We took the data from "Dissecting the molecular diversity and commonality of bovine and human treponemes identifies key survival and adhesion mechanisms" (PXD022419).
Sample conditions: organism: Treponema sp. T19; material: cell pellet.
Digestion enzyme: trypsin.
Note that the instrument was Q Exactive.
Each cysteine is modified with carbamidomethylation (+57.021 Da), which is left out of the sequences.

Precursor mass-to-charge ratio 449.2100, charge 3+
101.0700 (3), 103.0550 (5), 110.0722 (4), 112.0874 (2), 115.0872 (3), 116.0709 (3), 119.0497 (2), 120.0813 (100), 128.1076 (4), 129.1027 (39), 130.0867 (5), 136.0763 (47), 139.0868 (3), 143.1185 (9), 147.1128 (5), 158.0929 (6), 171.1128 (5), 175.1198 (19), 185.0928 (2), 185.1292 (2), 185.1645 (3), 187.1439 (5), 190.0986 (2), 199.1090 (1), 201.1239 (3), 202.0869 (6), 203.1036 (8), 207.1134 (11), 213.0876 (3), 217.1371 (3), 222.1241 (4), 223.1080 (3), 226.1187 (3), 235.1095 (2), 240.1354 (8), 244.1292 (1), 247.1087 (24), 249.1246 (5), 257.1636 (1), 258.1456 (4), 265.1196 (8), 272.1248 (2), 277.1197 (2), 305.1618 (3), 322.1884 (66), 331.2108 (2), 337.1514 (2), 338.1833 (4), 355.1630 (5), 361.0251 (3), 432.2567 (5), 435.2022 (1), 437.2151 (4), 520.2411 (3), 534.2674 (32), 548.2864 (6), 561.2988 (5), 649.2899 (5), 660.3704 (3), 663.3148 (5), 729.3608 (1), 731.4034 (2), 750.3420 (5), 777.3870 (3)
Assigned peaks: [(175.1198, "y1"), (322.1884, "y2"), (437.2151, "y3"), (534.2674, "y4"), (649.2899, "y5"), (777.3870, "y6"), (158.0929, "y1-NH3"), (305.1618, "y2-NH3"), (265.1196, "a2"), (185.0928, "int(DP-CO)"), (213.0876, "int(DP)"), (240.1354, "int(EK-H2O)"), (244.1292, "int(KD)"), (249.1246, "int(FE-CO)"), (258.1456, "int(EK)"), (277.1197, "int(FE)"), (520.2411, "int(FEKD)"), (112.0874, "Imm-R-NH3"), (120.0813, "Imm-F"), (136.0763, "Imm-Y")]
Sequences that fit:
1. EYFEKDPDFR 99%
Formula: C62H84N14O20 | Error: +7.1 ppm | Share of listed intensity explained: 59% | Backbone bonds with an ion: 6 of 9 | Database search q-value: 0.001 | Observed mass: 1344.608 Da | Residues the ladder does not order: E1-E4